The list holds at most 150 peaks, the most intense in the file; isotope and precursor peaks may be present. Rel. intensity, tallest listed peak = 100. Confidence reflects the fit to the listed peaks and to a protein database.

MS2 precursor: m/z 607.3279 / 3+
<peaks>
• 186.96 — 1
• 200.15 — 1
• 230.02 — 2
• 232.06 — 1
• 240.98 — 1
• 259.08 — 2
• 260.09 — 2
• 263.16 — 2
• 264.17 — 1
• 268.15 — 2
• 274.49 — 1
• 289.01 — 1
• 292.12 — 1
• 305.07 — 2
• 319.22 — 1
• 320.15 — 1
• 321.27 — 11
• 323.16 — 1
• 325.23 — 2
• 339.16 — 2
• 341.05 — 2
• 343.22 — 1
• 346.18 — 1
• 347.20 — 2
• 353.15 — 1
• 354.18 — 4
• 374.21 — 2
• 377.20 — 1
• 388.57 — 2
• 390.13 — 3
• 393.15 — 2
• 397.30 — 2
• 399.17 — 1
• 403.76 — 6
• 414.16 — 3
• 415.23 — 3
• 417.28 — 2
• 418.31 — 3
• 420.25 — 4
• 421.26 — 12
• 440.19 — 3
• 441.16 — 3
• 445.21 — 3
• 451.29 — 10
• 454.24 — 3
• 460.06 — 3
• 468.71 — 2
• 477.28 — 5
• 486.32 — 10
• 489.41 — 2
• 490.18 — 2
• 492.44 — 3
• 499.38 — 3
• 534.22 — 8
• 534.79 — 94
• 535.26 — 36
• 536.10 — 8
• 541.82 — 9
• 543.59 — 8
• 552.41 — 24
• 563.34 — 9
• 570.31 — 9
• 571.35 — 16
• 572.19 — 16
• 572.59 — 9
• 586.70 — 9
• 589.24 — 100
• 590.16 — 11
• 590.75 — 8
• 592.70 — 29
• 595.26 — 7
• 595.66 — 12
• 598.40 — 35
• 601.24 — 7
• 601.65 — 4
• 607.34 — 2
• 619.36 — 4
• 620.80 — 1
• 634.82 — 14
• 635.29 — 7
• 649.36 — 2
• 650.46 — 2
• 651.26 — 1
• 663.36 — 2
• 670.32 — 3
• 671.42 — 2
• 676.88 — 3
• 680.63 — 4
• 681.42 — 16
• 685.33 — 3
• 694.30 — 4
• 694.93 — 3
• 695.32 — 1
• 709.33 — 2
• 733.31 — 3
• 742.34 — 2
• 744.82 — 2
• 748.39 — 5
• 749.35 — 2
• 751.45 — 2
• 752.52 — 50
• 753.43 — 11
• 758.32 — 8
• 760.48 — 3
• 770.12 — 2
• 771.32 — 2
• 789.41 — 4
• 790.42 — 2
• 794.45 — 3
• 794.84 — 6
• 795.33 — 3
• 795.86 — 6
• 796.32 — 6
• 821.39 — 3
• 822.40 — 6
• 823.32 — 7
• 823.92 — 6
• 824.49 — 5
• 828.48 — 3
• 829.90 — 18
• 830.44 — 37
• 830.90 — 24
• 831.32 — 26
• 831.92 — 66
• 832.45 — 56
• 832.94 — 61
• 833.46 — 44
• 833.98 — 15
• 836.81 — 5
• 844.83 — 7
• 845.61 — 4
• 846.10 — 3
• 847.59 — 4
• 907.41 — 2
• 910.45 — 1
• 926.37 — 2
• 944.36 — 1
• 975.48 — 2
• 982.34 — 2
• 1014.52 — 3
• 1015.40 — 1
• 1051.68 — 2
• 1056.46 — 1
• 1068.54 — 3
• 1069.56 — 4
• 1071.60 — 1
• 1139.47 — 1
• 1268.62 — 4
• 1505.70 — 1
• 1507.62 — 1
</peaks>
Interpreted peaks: 451.29 is y1 +K[+304.2071]; 552.41 is y2 +T; 681.42 is y3 +E; 752.52 is y4 +A; 1014.52 is y6 +FD; 1068.54 is b6; 534.79 is b6^2+; 570.31 is b7^2+ +A; 1268.62 is b8 +E; 634.82 is b8^2+; 685.33 is b9^2+ +T; 563.34 is y7-H2O^2+; 789.41 is b4-NH3; 753.43 is y4 M+1; 790.42 is b4-NH3 M+1; 1015.40 is y6 M+1
Suggested sequence: [+304.2071]-SREEFDAETK[+304.2071] (prob. 99%)
Mods: a TMTpro tag on the N-terminus and a TMTpro tag on K10
Molecular formula: C66[13C]14H128N16[15N]4O27
Precursor mass error: +0.5 ppm
Bonds covered: 5 of 9
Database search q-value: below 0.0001
Taxon: Streptomyces formicae

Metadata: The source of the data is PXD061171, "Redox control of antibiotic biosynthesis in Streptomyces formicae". The sample was obtained from Streptomyces formicae. Conditions of this sample: material: whole-cell biomass; medium: SFM agar; time: 5 days growth. The digest was prepared with trypsin. Spectra from Orbitrap Eclipse, fragmentation method CID. Fragment masses are of low resolution, good to about 0.5 m/z.